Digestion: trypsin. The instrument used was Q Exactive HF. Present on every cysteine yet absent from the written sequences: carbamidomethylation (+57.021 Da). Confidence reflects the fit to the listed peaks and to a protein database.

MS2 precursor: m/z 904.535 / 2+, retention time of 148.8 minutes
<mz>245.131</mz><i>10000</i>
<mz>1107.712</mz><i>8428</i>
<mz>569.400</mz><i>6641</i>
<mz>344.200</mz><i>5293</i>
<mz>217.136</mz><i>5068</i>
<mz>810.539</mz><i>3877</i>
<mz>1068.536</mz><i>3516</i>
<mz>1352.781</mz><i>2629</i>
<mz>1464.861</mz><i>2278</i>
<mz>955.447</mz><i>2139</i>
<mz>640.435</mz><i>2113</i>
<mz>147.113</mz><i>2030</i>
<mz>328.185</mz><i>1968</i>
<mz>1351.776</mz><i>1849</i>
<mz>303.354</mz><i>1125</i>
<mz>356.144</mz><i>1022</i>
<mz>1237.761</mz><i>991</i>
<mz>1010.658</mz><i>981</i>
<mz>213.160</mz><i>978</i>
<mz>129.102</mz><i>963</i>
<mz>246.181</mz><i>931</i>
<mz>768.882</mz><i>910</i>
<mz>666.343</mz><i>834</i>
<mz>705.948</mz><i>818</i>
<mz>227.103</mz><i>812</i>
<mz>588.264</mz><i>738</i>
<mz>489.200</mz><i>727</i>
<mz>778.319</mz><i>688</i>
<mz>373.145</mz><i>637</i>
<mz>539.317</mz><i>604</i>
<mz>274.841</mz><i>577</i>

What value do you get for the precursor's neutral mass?
Applying (m/z − 1.00728) × 2 yields 1807.055 Da.

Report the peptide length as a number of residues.
17 residues.

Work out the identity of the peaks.
y_1 +K 147.113, y_2 +V 246.181, y_5 +PII 569.400, y_6 +A 640.435, y_8 +GL 810.539, y_10 +SL 1010.658, y_11 +P 1107.712, y_13 +DE 1351.776, y_14 +L 1464.861, b_2 +ML 245.131, b_3 +V 344.200, y_1-18 129.102, a_2 217.136, internal LV 213.160, internal EP 227.103, internal VLD 328.185, internal PSLGLA 539.317, y_13+i 1352.781

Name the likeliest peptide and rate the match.
MLVLDEPSLGLAPIIVK (confident)